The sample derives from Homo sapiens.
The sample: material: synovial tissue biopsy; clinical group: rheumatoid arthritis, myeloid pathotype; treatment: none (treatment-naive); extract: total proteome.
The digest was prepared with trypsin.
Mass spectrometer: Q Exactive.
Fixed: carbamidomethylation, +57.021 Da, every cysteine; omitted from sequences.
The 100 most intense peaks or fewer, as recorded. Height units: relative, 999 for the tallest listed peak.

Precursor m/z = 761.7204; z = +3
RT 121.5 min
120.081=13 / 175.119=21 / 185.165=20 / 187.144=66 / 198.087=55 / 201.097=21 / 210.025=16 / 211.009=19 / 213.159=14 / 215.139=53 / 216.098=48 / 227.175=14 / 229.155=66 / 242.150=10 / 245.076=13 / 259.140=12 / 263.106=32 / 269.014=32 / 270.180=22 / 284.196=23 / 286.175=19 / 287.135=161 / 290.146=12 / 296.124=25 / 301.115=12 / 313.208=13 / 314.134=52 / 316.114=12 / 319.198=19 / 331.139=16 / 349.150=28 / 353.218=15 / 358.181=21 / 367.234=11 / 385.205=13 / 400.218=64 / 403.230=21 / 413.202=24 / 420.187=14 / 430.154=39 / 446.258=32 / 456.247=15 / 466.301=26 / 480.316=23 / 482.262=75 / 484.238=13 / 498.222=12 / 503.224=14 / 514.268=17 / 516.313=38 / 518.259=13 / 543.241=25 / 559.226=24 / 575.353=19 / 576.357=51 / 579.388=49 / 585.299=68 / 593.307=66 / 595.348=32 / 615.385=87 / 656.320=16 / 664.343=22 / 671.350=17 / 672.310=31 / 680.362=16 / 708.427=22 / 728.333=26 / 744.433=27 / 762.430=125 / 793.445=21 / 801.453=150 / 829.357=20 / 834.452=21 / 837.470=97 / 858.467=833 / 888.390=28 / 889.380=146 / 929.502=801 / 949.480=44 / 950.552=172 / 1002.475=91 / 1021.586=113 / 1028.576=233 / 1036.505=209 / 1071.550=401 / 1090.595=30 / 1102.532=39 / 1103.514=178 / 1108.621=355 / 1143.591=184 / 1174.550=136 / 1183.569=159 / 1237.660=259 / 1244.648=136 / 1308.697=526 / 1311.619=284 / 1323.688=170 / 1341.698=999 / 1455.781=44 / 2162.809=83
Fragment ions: y1 175.119; int(VL-CO) 185.165; b2-H2O 198.087; int(VL) 213.159; b2 216.098; int(LL) 227.175; int(DE) 245.076; a3 259.140; b3 287.135; y2 290.146; int(PTD-H2O) 296.124; int(NAD) 301.115; int(PTD) 314.134; int(ADE) 316.114; b4 400.218; y3 403.230; int(PTDV) 413.202; int(NADE) 430.154; y9-H2O^2+ 456.247; int(PTDVA) 484.238; b5 514.268; y4 516.313; b6 585.299; y5 615.385; y13^2+ 671.350; y6 744.433; y7 801.453; b8 829.357; y8 858.467; y9 929.502; y10 1028.576; y11 1143.591; y12 1244.648; y13-H2O 1323.688; y13 1341.698
Leading candidate: (carb)-TAAINADELPTDVAGGEVLLDR, highly likely
PTMs: carbamylation on the N-terminus; Calculated monoisotopic mass: 2282.1390 Da; Precursor error: +0.2 ppm; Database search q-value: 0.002; Source protein: Spectrin alpha chain, erythrocytic 1 (SPTA1, P02549); Position in protein: 390-411; Protein's organism: Homo sapiens